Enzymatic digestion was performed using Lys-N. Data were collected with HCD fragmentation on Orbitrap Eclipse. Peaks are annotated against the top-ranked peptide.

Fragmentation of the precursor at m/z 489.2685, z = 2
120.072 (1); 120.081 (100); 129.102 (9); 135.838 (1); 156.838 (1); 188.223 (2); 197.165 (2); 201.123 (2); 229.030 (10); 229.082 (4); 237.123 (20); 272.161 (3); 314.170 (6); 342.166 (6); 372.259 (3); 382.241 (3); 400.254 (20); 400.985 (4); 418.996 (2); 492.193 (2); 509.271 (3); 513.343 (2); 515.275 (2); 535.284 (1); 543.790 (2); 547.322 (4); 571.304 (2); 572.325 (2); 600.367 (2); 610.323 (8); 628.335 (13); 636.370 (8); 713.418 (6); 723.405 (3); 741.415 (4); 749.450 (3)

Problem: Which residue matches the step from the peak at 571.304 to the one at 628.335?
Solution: Taking the difference yields 57.031, in agreement with glycine (G), residue mass 57.021.

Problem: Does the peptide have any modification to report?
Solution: Yes, this peptide has acetylation on the N-terminus.

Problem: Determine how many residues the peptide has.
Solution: Number of residues: 9.

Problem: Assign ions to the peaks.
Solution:
y2: 237.123
y6: 636.370
y7: 749.450
b2: 229.082
b3: 342.166
b5: 571.304
b6: 628.335
b7: 741.415
b6-H2O: 610.323
b7-H2O: 723.405
a3: 314.170
a7: 713.418
int TGI: 272.161
int IKTG: 400.254
imm(F): 120.081

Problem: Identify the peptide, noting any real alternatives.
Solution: (ac)-ADIKTGIFA
Certainty: very strong, 99%

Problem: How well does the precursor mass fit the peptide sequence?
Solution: The mass error is -0.5 ppm, as the calculated m/z is 489.2688.

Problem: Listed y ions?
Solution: y2, y6 and y7.